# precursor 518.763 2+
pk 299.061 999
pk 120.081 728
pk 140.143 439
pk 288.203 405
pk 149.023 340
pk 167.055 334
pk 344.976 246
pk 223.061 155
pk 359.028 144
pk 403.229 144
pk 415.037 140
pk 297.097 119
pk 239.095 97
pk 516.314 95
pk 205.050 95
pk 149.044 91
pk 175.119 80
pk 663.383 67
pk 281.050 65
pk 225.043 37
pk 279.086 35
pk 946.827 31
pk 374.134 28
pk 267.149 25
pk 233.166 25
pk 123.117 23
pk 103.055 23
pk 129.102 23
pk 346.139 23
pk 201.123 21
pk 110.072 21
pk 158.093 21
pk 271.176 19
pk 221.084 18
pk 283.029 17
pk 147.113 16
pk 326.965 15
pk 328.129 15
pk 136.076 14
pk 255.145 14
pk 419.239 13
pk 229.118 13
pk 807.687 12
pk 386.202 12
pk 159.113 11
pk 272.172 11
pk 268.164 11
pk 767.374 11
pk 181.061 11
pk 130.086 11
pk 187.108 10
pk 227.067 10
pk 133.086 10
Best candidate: [Gln->pyro-Glu]-QDFFIDLR (confidence 0.90)
PTMs: cyclisation to pyroglutamate on the N-terminus
Explained intensity: 30%
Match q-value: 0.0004
Neutral mass: 1035.511 Da
Order not shown by the fragments: Q1-D2
Matched peaks:
* 175.119 = y1 +R
* 288.203 = y2 +L
* 403.229 = y3 +D
* 516.314 = y4 +I
* 663.383 = y5 +F
* 227.067 = b2 +[Gln->pyro-Glu]-QD
* 374.134 = b3 +F
* 158.093 = y1-NH3
* 271.176 = y2-NH3
* 386.202 = y3-NH3
* 346.139 = a3
* 120.081 = immonium F

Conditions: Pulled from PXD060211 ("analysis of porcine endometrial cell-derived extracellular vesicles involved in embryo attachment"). Sample origin: Sus scrofa domesticus. Conditions of this sample: strain: primary endometrial cells; material: extracellular vesicles from cell culture medium; medium: DMEM without fetal bovine serum. Proteins were cut into peptides with trypsin. Which instrument? Q Exactive.